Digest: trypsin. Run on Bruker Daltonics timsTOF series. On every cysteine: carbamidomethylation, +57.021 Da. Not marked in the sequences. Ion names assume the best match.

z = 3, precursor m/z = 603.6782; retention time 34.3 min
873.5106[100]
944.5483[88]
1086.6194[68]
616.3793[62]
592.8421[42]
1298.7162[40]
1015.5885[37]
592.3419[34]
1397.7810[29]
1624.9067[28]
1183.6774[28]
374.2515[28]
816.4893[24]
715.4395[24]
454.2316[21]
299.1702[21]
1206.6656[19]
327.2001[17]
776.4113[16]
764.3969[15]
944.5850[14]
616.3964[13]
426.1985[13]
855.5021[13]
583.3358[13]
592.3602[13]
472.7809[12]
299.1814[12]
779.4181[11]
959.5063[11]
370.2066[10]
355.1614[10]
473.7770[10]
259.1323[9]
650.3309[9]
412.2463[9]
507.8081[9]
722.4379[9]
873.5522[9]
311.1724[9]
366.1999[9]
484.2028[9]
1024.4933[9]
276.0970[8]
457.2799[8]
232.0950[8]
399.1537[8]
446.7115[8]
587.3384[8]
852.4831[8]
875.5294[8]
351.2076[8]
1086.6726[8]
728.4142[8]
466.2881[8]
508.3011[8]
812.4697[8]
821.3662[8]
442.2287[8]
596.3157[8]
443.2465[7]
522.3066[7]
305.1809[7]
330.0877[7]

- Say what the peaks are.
  299.1702 b3; 311.1724 internal-PAAA; 327.2001 internal-NLV; 355.1614 internal-DPAA; 374.2515 y3; 442.2287 internal-NLVD; 443.2465 internal-TVIE; 472.7809 y9^2; 508.3011 y10^2; 583.3358 y12-H2O^2; 592.3419 y12^2; 592.8421 y12^2 13C; 616.3793 y5; 715.4395 y6; 816.4893 y7; 855.5021 y8-H2O; 873.5106 y8; 944.5483 y9; 1015.5885 y10; 1086.6194 y11; 1183.6774 y12; 1298.7162 y13; 1397.7810 y14; 1624.9067 y16

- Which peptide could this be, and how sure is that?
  {"AINLVDPAAAGTVIEKAR": "99%"}

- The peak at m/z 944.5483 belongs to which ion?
  At m/z 944.5483 the ion is y9, which denotes the last 9 residues (AGTVIEKAR), charge 1+.

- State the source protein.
  D-galactose/methyl-galactoside binding periplasmic protein MglB (mglB, P0AEE5, Escherichia coli), residues 87 to 104.

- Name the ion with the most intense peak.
  Peak m/z 873.5106 -> y8: the last 8 residues (GTVIEKAR), charge 1+.